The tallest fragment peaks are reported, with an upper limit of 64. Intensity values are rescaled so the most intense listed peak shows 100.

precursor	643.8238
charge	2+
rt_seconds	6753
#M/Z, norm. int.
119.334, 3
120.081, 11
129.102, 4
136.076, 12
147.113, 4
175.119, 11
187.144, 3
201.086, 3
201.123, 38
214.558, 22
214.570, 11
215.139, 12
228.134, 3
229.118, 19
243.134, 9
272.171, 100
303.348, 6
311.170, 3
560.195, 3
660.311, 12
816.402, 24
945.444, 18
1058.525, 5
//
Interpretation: DIIEGVC(cam)LDPR
How sure: 99%
Also possible: none found
Modified residues: carbamidomethylation on C7
Calculated monoisotopic mass: 1285.6336 Da
Matched intensity: 74%
Bond coverage: 6 of 10
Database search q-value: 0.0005
From protein: UDP-glucose 6-dehydrogenase (NAMH_1674, B9L6R6)
Fragment matches: 175.119 [y1+], 272.171 [y2+], 660.311 [y5+], 816.402 [y7+], 945.444 [y8+], 1058.525 [y9+], 229.118 [b2+], 201.123 [a2+], 215.139 [IE-CO internal], 243.134 [IE internal]

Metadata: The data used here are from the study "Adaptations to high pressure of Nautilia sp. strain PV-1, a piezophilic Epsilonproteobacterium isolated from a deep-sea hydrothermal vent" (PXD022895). The sample was prepared from Nautilia sp. PV-1. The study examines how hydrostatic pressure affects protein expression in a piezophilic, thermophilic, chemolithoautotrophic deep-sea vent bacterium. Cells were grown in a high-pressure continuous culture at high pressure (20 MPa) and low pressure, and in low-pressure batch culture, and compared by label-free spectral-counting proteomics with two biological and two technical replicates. Sample details: strain: PV-1; material: cells; genome: NZ_CP026530. The proteins had been digested by trypsin. The mass spectrometer was Q Exactive HF.